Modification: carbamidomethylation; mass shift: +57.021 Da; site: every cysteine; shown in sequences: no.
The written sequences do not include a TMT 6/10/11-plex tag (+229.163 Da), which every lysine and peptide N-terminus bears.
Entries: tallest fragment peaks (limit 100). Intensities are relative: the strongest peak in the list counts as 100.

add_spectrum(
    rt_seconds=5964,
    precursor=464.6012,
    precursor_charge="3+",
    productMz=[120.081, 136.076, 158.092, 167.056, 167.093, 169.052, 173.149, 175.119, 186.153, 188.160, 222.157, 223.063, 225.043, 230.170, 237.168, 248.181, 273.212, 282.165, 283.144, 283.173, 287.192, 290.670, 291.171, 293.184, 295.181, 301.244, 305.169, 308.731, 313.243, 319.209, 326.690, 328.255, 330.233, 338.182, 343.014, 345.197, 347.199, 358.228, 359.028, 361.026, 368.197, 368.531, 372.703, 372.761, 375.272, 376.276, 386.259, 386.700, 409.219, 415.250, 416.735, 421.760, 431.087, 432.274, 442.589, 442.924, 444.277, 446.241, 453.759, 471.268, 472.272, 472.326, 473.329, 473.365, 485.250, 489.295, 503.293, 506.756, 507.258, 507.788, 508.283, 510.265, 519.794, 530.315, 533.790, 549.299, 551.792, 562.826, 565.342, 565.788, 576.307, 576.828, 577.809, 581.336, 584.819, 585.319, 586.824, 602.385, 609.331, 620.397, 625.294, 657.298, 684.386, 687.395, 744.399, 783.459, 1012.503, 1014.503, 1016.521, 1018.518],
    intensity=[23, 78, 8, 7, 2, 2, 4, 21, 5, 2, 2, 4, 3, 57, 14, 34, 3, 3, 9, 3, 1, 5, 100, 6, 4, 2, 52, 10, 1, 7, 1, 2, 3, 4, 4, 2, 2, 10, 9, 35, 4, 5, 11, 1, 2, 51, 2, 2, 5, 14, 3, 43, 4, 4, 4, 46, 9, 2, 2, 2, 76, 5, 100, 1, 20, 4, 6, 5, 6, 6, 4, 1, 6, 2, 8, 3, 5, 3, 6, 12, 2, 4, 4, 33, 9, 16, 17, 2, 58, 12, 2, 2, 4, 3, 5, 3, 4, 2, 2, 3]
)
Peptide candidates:
1) QGGHYFPK [99%]
Modifications: only the fixed ones | Elemental formula: C60[13C]8H100N14[15N]2O15 | Cleavages seen: 7 of 7 | Source protein: Glycine amidinotransferase, mitochondrial (GATM, P50440) | Protein's organism: Homo sapiens | Stretches of unproven order: none
Annotated peaks: {"120.08": "immonium F", "136.08": "immonium Y", "230.17": "whole tag", "237.17": "y2²⁺", "305.17": "b4²⁺", "330.23": "a1", "358.23": "b1", "376.28": "y1", "386.70": "b5²⁺", "415.25": "b2", "444.28": "a3", "472.27": "b3", "473.33": "y2", "581.34": "a4", "602.39": "y3-H2O", "609.33": "b4", "620.40": "y3", "783.46": "y4", "1016.52": "b7"}

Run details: The sample is from Homo sapiens. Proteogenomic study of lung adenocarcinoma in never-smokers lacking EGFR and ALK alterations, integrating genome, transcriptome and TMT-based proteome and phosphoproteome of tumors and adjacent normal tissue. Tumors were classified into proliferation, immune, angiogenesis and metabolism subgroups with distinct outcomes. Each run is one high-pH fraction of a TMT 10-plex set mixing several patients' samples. Sample details: material: lung tissue; clinical group: never-smoker lung adenocarcinoma without EGFR or ALK alteration; extract: tryptic peptides, high-pH reversed-phase fraction, global proteome; fraction: 7. Digested with trypsin. The peptide ions were fragmented by HCD; the mass spectrometer was Q Exactive.